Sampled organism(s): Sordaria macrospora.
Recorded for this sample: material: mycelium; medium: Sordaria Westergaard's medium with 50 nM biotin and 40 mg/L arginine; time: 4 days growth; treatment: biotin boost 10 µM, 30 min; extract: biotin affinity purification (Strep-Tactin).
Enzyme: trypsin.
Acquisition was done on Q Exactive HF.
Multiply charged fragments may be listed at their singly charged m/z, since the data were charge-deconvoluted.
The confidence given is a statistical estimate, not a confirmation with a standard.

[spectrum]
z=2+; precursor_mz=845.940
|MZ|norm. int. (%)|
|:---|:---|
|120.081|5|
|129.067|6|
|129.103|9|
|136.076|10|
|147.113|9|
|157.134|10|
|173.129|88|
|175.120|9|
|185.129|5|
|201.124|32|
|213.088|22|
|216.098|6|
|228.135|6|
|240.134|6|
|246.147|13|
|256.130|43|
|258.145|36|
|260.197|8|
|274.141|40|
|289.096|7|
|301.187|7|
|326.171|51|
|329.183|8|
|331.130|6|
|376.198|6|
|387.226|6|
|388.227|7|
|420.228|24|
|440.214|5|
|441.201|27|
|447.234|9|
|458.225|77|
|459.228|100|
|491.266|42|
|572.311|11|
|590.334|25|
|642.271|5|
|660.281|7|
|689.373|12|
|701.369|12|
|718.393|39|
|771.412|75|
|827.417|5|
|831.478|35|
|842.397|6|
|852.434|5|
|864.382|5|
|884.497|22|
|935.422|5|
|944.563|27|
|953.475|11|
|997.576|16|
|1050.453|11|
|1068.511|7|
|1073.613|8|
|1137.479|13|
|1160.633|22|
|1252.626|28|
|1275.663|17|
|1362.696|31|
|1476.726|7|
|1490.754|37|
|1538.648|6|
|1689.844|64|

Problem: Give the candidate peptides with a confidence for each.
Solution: TVGASDSELIQVAC(+57.02)IK
Estimated probability: 99%
Competing matches: n/a

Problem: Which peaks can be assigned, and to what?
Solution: a2 173.13, y4 491.27, y6 718.39, y14 1490.75, b3 258.15, y7 831.48, b2 201.12, y12 1362.70, y8 944.56, y5 590.33, y3 420.23, y10 1160.63, y11 1275.66, y6-NH3 701.37, y10-NH3²⁺ 572.31, y1 147.11, y1-H2O 129.10, b4 329.18, y9 1073.61, y2 260.20, a4 301.19, b3-H2O 240.13, int. VGA 228.14, b9-H2O 842.40, int. GAS 216.10